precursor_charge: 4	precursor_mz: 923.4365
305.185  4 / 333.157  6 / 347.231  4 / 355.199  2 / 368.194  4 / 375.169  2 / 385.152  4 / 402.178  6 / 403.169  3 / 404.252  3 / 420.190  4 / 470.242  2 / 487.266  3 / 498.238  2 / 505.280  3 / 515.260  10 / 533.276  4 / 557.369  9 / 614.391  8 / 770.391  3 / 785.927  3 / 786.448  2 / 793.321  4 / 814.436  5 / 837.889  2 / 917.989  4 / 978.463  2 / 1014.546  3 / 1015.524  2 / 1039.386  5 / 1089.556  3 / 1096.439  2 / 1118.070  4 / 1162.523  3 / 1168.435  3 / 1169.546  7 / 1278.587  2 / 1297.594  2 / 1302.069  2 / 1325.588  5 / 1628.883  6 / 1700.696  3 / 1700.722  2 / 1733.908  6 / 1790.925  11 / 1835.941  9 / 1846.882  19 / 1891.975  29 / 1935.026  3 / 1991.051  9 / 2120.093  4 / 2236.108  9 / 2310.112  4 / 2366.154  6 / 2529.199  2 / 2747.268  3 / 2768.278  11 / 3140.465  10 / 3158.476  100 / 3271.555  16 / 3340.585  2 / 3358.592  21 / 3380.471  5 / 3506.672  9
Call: ANFSLPEKC[+57.0215]DYMDEVTYGELEK[+57.0215]EEAQPIVTK [0.45]; ANFSLPEKC[+57.0215]DYMDEVTYGE[+57.0215]LEKEEAQPIVTK [0.10]; ANFSLPEKC[+57.0215]DYMDEVTYGELE[+57.0215]KEEAQPIVTK [0.10]; ANFSLPEKC[+57.0215]DYMDEVTYGELEKEEAQPIVTK[+57.0215] [0.05]
The fragments leave the site open.
Observed mass: 3689.717 Da
Matched peaks (best match):
* 333.157 = b(3)
* 347.231 = y(3)
* 355.199 = internal-PEK
* 402.178 = b(4)-H2O
* 420.190 = b(4)
* 505.280 = a(5)
* 515.260 = b(5)-H2O
* 533.276 = b(5)
* 557.369 = y(5)
* 785.927 = y(13)++
* 793.321 = internal-PEKC[+57.0215]DY
* 814.436 = y(14)++
* 1014.546 = y(9)
* 1118.070 = y(19)++
* 1162.523 = b(10)
* 1297.594 = a(11)
* 1325.588 = b(11)
* 1700.696 = b(14)
* 1790.925 = y(15)
* 1891.975 = y(16)
* 1991.051 = y(17)
* 2120.093 = y(18)
* 2366.154 = y(20)
* 2529.199 = y(21)
* 3140.465 = y(26)-H2O
* 3158.476 = y(26)
* 3271.555 = y(27)
* 3340.585 = y(28)-H2O
* 3358.592 = y(28)

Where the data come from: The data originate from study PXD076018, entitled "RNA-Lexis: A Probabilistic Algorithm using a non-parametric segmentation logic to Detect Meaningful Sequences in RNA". Material from Homo sapiens was analysed. The proteins were cleaved with trypsin. Measured on Orbitrap Exploris 480. Fragments with a clear isotope pattern were recalculated as singly charged ions.